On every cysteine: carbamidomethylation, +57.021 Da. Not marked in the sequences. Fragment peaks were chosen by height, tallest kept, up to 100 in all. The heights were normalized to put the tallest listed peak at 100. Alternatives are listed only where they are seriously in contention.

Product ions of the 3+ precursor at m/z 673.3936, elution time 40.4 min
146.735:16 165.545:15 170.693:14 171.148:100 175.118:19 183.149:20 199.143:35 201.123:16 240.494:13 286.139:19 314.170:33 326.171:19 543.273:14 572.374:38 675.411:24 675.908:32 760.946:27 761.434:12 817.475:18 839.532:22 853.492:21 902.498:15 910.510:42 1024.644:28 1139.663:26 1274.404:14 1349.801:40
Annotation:
572.374: y5
839.532: y8 +GPI
1024.644: y10 +GK
1139.663: y11 +D
1349.801: y13 +PI
675.411: y13++
760.946: y15++ +GN
817.475: y16++ +L
910.510: y18++ +DA
199.143: b2 +VV
314.170: b3 +D
171.148: a2
286.139: internal-VDA
326.171: internal-PID
675.908: y13++ isotope
Peptide call: VVDALGNPIDGKGPIPTKVK 0.90
Modified residues: none
Precursor error: +0.9 ppm
Explained intensity: 73%
Cleavages seen: 9 of 19
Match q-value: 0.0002
Taxon: Aspergillus brasiliensis
Order not shown by the fragments: G6-N7, P8-I9, G11-K12, G13-I15, P16-K20

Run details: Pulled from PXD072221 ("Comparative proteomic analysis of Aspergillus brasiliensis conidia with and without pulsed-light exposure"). The sample analysed here came from Aspergillus brasiliensis CBS 101740. Sample conditions: strain: CBS 101740; material: conidia; treatment: pulsed light; dose: 1.24 J/cm2. The proteins were cleaved with trypsin. Instrument for these spectra: Q Exactive HF.